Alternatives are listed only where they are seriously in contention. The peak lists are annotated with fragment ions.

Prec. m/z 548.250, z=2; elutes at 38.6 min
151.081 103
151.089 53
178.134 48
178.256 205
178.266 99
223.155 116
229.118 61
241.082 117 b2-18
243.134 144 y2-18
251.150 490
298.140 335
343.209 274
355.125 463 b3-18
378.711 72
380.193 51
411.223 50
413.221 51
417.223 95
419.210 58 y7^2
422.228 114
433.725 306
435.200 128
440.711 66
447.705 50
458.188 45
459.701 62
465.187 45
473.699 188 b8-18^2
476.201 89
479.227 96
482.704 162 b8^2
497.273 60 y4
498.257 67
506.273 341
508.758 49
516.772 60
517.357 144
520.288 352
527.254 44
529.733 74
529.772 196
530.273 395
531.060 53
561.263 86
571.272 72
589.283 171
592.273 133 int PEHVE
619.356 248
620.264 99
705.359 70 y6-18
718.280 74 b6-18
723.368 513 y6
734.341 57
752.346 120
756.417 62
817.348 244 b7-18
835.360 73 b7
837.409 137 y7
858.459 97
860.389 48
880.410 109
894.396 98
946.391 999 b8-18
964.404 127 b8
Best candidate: EENPEHVEI
Confidence: 99%
Modifications: none | Formula: C46H70N12O19 | Backbone bonds with an ion: 5 of 8 | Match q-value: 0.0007 | Protein: U3 small nucleolar ribonucleoprotein protein MPP10 (MPHOSPH10, O00566) | Position in protein: 488-496 | Neutral mass: 1094.485 Da | Residues the ladder does not order: P4-E5, H6-V7

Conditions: Material from Homo sapiens was analysed. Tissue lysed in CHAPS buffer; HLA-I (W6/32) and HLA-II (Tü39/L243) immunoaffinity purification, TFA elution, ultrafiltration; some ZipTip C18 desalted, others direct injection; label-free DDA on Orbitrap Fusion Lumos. Experimental condition: material: brain tumor tissue; clinical group: medulloblastoma; extract: HLA class I immunoprecipitation (W6/32). There was no protease digestion in this experiment. The spectra come from Orbitrap Fusion Lumos, and fragmentation was by CID.